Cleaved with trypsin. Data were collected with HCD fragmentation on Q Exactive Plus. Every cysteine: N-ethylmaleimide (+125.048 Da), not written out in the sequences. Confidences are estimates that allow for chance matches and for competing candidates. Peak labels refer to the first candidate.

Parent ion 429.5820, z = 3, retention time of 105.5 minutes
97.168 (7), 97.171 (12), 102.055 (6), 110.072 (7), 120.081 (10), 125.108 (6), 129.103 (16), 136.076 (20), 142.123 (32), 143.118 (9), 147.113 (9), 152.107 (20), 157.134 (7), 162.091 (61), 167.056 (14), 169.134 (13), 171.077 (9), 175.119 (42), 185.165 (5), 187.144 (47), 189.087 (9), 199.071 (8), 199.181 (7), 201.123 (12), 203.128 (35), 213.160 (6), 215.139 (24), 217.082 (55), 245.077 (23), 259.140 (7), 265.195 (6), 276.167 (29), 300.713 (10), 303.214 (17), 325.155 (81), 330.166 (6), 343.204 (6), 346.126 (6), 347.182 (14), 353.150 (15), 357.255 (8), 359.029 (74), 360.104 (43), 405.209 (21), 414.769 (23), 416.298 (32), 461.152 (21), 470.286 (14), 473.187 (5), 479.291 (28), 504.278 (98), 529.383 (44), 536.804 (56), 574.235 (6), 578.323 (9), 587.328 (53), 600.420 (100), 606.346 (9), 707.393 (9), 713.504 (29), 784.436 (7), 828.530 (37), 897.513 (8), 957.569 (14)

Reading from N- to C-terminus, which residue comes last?
It is arginine (R).

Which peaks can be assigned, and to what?
- y1, 175.119
- y2, 303.214
- y3, 416.298
- y4, 529.383
- y4^2+, 265.195
- y5, 600.420
- y5^2+, 300.713
- y6, 713.504
- y6^2+, 357.255
- y7, 828.530
- y7^2+, 414.769
- y8, 957.569
- y8^2+, 479.291
- y9^2+, 536.804
- y10^2+, 587.328
- b2, 215.139
- b3, 330.166
- b5, 574.235
- y8-H2O^2+, 470.286
- y10-H2O^2+, 578.323
- a2, 187.144
- int(TD-CO), 189.087
- int(TD-H2O), 199.071
- int(TD), 217.082
- int(DE), 245.077
- int(TDE), 346.126
- int(DED), 360.104
- int(TDED), 461.152
- int(DEDI), 473.187
- imm E, 102.055

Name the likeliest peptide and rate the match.
1. LTDEDIALIKR (confidence 99%)

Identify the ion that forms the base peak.
m/z 600.420 represents y5, namely the last 5 residues (ALIKR), charge 1+.

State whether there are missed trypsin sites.
Uncut after K10; total 1.